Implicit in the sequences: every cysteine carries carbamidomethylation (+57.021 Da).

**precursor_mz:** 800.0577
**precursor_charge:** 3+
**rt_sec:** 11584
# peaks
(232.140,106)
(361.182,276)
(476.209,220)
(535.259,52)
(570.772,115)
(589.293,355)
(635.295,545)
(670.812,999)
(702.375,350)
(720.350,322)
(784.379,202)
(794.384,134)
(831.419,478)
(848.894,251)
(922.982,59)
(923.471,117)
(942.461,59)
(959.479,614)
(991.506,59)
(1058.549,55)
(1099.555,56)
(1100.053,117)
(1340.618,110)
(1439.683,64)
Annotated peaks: 232.140 = y2, 361.182 = y3, 476.209 = y4, 589.293 = y5, 702.375 = y6, 831.419 = y7, 959.479 = y8, 1058.549 = y9, 922.982 = y16^2+, 991.506 = y17^2+, 1099.555 = y19^2+, 535.259 = b9^2+, 570.772 = b10^2+, 635.295 = b11^2+, 1340.618 = b12, 670.812 = b12^2+, 1439.683 = b13, 720.350 = b13^2+, 784.379 = b14^2+, 848.894 = b15^2+, 942.461 = y8-NH3, 794.384 = parent-NH3^3+, 1100.053 = y19^2+ iso1
Proposed peptides: {"AESEHYRPVAEAVQELLDEGR": 0.99}
Modifications: none; Formula: C102H160N30O37; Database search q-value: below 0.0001; Taxon: Pseudomonas putida; Measured neutral mass: 2397.151 Da; Order not shown by the fragments: A1-E2, S3-E4, Y6-V9, G20-R21

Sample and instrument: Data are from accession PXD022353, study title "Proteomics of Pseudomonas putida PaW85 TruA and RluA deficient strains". Sampled organism(s): Pseudomonas putida KT2440. Experimental condition: strain: PaW85 (KT2440 isogenic); material: whole cells; genotype: rluA deletion; medium: M9 glucose + casamino acids; time: mid-log phase. Digestion of the proteins employed trypsin. The peptides were measured on LTQ Orbitrap XL.